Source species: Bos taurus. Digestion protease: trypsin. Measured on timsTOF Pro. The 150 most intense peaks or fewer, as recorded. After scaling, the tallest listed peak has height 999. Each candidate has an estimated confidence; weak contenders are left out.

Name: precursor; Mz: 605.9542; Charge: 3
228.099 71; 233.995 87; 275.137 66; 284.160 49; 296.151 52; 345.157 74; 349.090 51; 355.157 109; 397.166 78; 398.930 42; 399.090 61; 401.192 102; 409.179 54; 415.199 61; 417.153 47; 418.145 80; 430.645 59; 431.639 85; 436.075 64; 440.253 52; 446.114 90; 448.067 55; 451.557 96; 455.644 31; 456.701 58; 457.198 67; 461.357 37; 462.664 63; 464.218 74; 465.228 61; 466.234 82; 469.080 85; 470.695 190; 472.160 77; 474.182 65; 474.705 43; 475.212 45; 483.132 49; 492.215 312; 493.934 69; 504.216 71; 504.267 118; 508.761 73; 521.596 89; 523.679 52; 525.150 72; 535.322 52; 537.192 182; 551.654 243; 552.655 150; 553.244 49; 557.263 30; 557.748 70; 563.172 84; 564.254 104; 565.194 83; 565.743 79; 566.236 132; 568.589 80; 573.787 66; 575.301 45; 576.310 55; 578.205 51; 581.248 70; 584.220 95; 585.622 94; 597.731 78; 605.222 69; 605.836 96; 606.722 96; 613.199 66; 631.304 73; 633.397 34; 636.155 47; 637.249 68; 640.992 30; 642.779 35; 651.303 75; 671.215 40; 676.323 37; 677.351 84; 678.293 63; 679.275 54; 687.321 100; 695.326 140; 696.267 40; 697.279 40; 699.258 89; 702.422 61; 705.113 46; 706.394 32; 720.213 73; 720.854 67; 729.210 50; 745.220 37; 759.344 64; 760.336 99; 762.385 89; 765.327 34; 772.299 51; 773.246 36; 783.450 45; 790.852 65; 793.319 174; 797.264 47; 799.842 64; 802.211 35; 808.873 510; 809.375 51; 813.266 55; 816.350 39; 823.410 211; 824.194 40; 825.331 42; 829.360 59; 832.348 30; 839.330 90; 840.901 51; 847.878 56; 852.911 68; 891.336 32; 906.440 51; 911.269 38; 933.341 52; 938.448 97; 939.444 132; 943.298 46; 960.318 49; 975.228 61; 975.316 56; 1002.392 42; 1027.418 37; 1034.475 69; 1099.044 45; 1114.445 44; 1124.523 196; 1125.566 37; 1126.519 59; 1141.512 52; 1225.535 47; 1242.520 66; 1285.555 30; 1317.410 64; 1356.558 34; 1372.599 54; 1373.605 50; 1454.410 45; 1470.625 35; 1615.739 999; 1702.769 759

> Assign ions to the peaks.
y4: 504.267
y5 +A: 575.301
y8 +DFT: 938.448
y9 +W: 1124.523
y11++ +QH: 695.326
y13 +PE: 1615.739
y14 +S: 1702.769
int EQHW: 581.248

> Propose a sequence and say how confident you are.
ISPEQHWDFTAEDLK
Confidence in the match: 99%